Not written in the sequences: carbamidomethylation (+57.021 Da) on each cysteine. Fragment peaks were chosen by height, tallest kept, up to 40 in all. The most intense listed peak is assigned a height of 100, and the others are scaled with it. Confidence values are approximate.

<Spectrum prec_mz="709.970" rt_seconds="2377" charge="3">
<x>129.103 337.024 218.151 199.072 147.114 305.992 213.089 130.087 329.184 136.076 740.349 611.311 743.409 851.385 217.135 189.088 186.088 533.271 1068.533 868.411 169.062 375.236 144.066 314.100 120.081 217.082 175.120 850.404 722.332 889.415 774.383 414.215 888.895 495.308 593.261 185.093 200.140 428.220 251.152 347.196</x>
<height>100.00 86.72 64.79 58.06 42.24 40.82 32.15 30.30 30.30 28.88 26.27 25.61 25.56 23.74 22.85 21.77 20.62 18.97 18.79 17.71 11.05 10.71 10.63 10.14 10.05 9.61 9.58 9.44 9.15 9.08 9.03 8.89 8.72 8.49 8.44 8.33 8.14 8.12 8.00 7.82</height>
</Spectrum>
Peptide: [Gln->pyro-Glu]-QDSDGDSQPFSLQETYEAK - 90%
Elemental formula: C90H130N22O38
Theoretical neutral mass: 2126.8916 Da
Explained intensity: 57%
Protein match: Septin-8 (SEPTIN8, Q92599)
Species: Homo sapiens
Identified fragments: y1-H2O = 129.103, y2 = 218.151, a2 = 199.072, y1 = 147.114, y1-NH3 = 130.087, y3-H2O = 329.184, imm(Y) = 136.076, y6 = 740.349, y5 = 611.311, y7-NH3 = 851.385, y9 = 1068.533, y7 = 868.411, b3 = 314.100, imm(F) = 120.081, y15++ = 850.404, y6-H2O = 722.332, y2-H2O = 200.140, y3 = 347.196

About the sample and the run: The sample was sourced from Homo sapiens. Peptides were fragmented with HCD.